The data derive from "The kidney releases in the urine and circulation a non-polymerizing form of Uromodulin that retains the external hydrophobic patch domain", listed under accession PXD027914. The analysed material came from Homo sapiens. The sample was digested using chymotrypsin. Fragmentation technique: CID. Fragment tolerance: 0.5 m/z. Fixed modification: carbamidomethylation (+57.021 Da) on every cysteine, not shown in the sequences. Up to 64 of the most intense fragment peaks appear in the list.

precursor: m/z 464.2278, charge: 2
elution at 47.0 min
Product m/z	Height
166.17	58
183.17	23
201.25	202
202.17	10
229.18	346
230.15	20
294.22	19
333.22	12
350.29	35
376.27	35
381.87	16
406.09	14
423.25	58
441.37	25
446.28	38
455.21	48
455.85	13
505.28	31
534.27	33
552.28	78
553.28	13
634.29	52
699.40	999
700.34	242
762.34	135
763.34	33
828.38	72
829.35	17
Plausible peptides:
#1 VEFEEKF | 99%
PTMs: none | Formula: C44H62N8O14 | Calculated monoisotopic mass: 926.4385 Da | Error: +2.7 ppm | Bonds covered: 6 of 6 | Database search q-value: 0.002 | Residues the ladder does not order: none
Annotated peaks:
166.17 → y1 +F
294.22 → y2 +K
423.25 → y3 +E
552.28 → y4 +E
699.40 → y5 +F
350.29 → y5++
828.38 → y6 +E
229.18 → b2 +VE
376.27 → b3 +F
505.28 → b4 +E
634.29 → b5 +E
762.34 → b6 +K
534.27 → y4-H2O
201.25 → a2
455.21 → p-H2O++
553.28 → y4 M+1
700.34 → y5 M+1
763.34 → b6 M+1
829.35 → y6 M+1